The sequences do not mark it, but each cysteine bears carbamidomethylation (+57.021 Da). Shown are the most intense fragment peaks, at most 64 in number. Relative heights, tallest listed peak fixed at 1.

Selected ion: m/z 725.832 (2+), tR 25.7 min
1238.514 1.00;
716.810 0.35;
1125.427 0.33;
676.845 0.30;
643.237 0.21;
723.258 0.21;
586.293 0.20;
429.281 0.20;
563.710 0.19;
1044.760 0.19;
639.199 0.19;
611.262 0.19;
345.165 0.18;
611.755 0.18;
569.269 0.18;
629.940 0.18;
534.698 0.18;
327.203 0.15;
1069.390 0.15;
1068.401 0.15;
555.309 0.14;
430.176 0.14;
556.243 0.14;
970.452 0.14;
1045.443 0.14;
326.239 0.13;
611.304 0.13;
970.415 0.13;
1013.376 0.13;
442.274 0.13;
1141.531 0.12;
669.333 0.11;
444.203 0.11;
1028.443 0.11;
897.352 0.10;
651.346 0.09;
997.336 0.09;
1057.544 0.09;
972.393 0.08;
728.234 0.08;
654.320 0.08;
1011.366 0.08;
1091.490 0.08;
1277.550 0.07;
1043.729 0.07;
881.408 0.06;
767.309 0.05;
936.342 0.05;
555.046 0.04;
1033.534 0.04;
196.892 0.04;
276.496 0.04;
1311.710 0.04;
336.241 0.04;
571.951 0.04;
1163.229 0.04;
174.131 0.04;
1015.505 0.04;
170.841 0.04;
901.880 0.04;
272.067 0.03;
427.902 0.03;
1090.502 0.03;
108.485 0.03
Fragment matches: 586.293: y5, 767.309: y6 +T(ph), 1011.366: y8 +DE, 1068.401: y9 +G, 534.698: y9^2+, 1125.427: y10 +G, 1238.514: y11 +I, 326.239: b3 +VLI, 555.309: b6 +GGD, 569.269: y5-NH3, 669.333: y6-H3PO4, 970.415: y9-H3PO4, 676.845: parent-H3PO4^2+
Best hit: VLIGGDET(ph)PEGQR
Est. probability: 99%
Calculated monoisotopic mass: 1449.6501 Da | Explained intensity: 36% | Bond coverage: 7 of 12 | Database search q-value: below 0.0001 | Organism: Homo sapiens | Precursor neutral mass: 1449.649 Da | Stretches of unproven order: V1-L2, P9-R13

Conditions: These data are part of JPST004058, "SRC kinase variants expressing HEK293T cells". The sample was taken from Homo sapiens. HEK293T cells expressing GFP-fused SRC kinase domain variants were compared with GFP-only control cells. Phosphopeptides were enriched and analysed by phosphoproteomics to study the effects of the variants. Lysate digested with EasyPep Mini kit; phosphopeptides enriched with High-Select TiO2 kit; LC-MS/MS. Sample details: strain: HEK293T; material: cell lysate; extract: TiO2 phosphopeptide enrichment. Proteins were digested with trypsin.